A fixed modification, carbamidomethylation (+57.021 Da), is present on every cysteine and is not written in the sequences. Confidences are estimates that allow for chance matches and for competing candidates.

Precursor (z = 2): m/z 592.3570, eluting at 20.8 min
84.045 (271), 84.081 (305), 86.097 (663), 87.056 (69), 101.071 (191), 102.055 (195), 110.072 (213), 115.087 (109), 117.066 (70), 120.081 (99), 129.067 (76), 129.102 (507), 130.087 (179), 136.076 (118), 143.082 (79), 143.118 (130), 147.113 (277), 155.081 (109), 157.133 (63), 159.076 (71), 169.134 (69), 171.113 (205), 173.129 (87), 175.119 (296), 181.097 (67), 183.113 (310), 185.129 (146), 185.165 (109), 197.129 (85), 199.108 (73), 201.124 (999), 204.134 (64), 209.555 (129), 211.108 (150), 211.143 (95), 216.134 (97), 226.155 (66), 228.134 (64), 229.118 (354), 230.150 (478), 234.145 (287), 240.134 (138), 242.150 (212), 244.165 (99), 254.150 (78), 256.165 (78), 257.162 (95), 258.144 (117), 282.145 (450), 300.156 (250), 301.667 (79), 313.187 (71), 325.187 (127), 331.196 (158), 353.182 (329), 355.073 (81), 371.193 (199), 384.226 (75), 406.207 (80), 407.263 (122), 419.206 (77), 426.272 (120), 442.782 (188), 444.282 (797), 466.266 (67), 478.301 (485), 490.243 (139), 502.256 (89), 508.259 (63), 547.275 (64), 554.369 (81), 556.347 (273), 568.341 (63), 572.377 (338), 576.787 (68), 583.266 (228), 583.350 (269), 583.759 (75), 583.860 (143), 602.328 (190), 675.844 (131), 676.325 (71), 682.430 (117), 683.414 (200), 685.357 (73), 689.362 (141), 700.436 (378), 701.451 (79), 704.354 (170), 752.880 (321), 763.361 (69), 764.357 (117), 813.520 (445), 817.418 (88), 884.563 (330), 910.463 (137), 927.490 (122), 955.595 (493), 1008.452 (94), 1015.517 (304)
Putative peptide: EVAALQKPLSK
Match probability: 99%
Next best: nothing close
Modifications: none | Molecular formula: C53H94N14O16 | Monoisotopic mass: 1182.6972 Da | Error: +1.9 ppm | Explained intensity: 60% | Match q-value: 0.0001 | Taxon: Toxoplasma gondii
Assignments: 201.124 = a2, 444.282 = y4, 86.097 = immonium L/I, 129.102 = y1-H2O, 955.595 = y9, 478.301 = y9++, 282.145 = b3-H2O, 813.520 = y7, 700.436 = y6, 229.118 = b2, 572.377 = y5, 884.563 = y8, 353.182 = b4-H2O, 84.081 = immonium K-NH3, 234.145 = y2, 147.113 = y1, 84.045 = immonium E-H2O, 583.350 = p-H2O++, 300.156 = b3, 242.150 = int(LQ), 683.414 = y6-NH3, 371.193 = b4, 102.055 = a1, 101.071 = immonium Q, 442.782 = y8++, 130.087 = y1-NH3, 211.108 = b2-H2O, 185.129 = int(AL), 407.263 = y7++, 426.272 = y4-H2O, 682.430 = y6-H2O, 115.087 = int(AA-CO), 216.134 = y2-H2O, 211.143 = int(PL), 257.162 = int(QK), 554.369 = y5-H2O, 143.082 = int(AA), 256.165 = int(AAL), 384.226 = int(AALQ), 313.187 = int(ALQ), 466.266 = b5-H2O, 226.155 = int(KP), 157.133 = int(AL-CO)
Likely interfering peptide: LGTPGPTHPTQSPVSGSR/3 at m/z 592.64, with 171.113 = b2, 175.119 = y1, 406.207 = y4, 602.328 = y6, 689.362 = y7, 817.418 = y8, 1015.517 = y10

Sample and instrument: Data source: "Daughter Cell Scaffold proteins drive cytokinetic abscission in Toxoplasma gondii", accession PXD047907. The origin of the sample is Toxoplasma gondii GT1. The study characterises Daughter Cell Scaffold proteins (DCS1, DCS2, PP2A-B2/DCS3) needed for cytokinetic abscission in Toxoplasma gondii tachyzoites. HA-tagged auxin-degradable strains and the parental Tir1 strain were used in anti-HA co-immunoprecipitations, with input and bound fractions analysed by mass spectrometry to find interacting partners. Tachyzoite lysates immunoprecipitated with anti-HA (Protein A beads); inputs urea/trypsin digested, IPs digested with iST kit (Trypsin/LysC); nanoLC C18 90 min gradient on Q Exactive HF, DDA top20 HCD. Conditions of this sample: material: tachyzoites. Cleavage enzyme: trypsin.